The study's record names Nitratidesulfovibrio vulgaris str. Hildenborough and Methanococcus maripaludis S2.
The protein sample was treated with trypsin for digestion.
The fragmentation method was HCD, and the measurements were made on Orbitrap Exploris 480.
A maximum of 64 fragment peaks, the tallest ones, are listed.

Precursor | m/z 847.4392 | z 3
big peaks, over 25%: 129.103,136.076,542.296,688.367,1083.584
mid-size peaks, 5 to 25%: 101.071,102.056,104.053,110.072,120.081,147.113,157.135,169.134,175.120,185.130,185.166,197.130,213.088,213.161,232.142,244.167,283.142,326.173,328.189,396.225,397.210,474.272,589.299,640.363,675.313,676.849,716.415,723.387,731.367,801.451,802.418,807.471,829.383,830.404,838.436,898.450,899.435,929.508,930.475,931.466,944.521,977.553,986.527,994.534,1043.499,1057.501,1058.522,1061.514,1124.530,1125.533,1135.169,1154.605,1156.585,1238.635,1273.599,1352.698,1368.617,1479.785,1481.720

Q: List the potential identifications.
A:
1. IWSPQSQAYPDLAPGQIVDLEGR (99%)

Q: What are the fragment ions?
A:
y(1): 175.120
y(2): 232.142
y(4): 474.272
y(5): 589.299
y(6): 688.367
y(7): 801.451
y(8): 929.508
y(9): 986.527
y(10): 1083.584
y(10)(2+): 542.296
y(11): 1154.605
y(14): 1479.785
b(8): 898.450
b(9): 1061.514
b(11): 1273.599
b(9)-H2O: 1043.499
internal LA-CO: 157.135
internal LA: 185.130
internal IV-CO: 185.166
internal PD: 213.088
internal IV: 213.161
internal PGQ: 283.142
internal PDL: 326.173
internal IVD: 328.189
internal PGQI: 396.225
internal PDLA: 397.210
internal PQSQAY: 675.313
imm Q: 101.071
imm E: 102.056
imm Y: 136.076

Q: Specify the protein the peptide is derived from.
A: Nucleic acid-binding protein, putative (DVU_2141, Q72A56, Nitratidesulfovibrio vulgaris), residues 51 to 73.

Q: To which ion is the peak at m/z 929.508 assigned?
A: m/z: 929.508 | Ion: y(8) | Description: the last 8 residues (QIVDLEGR), charge 1+